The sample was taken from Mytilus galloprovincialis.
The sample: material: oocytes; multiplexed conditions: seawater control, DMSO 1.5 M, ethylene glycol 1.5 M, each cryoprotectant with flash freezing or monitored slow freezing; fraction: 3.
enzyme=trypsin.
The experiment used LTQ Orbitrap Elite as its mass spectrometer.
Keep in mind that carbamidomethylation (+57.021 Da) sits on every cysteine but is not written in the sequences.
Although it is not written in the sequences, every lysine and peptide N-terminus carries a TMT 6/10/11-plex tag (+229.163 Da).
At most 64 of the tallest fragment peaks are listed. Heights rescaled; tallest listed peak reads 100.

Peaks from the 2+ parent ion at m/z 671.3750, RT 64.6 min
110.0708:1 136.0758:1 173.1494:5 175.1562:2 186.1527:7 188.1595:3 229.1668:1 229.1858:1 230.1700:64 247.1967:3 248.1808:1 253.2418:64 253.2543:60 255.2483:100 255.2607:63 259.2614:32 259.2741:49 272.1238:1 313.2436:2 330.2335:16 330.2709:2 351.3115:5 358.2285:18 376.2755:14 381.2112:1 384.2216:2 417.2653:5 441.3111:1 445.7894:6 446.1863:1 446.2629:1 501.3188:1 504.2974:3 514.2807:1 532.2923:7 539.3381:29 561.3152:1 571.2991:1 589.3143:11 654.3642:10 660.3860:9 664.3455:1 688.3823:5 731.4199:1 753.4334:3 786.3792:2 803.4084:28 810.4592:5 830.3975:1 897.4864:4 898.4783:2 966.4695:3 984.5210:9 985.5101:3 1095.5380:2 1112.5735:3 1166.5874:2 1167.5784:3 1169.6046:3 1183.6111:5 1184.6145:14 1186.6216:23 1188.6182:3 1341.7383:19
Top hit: QSSGVDYK
Estimated probability: 99%
PTMs: only the fixed ones
Formula: C53[13C]8H98N12[15N]2O19
Precursor error: +0.9 ppm
From protein: Large subunit ribosomal protein L24 (MGAL_10B044372, A0A8B6G5A6)
Residues: 30-37
Species: Mytilus galloprovincialis
Measured neutral mass: 1340.735 Da
Fragment ions:
y1	376.2755
y2	539.3381
y3	654.3642
y4	753.4334
y5	810.4592
y6	897.4864
y7	984.5210
b1	358.2285
b3	532.2923
b4	589.3143
b5	688.3823
b6	803.4084
b7	966.4695
b3-H2O	514.2807
b4-H2O	571.2991
b6-NH3	786.3792
a1	330.2335
a2	417.2653
a3	504.2974
a4	561.3152
a5	660.3860
p	1341.7383
GVD internal	272.1238
imm(Y)	136.0758
cleaved tag	230.1700